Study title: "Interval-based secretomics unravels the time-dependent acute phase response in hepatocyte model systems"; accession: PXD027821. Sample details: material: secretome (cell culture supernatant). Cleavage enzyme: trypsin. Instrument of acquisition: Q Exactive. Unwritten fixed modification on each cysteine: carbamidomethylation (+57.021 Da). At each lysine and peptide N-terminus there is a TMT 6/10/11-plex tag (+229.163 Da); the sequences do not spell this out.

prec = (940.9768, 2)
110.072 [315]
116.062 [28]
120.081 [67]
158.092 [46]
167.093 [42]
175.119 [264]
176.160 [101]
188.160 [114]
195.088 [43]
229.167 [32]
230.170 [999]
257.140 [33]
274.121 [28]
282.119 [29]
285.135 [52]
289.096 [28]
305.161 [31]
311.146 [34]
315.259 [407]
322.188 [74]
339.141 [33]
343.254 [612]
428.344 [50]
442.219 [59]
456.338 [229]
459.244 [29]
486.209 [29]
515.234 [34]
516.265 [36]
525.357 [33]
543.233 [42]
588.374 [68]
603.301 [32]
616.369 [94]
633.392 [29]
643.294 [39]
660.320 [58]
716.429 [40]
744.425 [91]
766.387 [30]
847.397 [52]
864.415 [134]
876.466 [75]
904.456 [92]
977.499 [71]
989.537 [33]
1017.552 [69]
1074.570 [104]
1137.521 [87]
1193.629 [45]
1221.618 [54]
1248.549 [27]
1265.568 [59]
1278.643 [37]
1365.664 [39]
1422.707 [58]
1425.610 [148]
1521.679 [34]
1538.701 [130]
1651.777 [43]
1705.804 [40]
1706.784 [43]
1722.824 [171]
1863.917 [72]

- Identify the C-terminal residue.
  Arginine, written R.

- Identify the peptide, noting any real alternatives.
  LLCQCLGFGSGHFR
P(correct): 0.99

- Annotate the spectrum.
    230.170 cleaved tag
  343.254 b1
  315.259 a1
  110.072 imm. H
  175.119 y1
  456.338 b2
  1425.610 y12
  864.415 y8
  1538.701 y13
  1074.570 b7
  616.369 b3
  904.456 b5
  744.425 b4
  1137.521 y10
  876.466 a5
  322.188 y2
  977.499 y9
  1017.552 b6
  588.374 a3
  120.081 imm. F
  1265.568 y11
  442.219 y3-NH3
  1422.707 b11
  660.320 y6
  1221.618 b8
  847.397 y8-NH3
  285.135 internal HF
  428.344 a2
  158.092 y1-NH3
  1193.629 a8
  195.088 internal GH
  167.093 internal GH-CO
  716.429 a4
  643.294 y6-NH3
  1365.664 b10
  1278.643 b9
  516.265 y4
  1521.679 y13-NH3
  257.140 internal HF-CO
  339.141 internal GSGH
  603.301 y5
  305.161 y2-NH3
  282.119 internal SGH
  459.244 y3
  289.096 internal CQ
  274.121 internal LC
  1248.549 y11-NH3

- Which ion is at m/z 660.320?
  The peak at m/z 660.320 belongs to y6, i.e. the last 6 residues (GSGHFR), charge 1+.

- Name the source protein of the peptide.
  Fibronectin (FN1, P02751), residues 2322 to 2335.

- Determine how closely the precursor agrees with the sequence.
  Theoretical m/z 940.9767; mass error +0.1 ppm.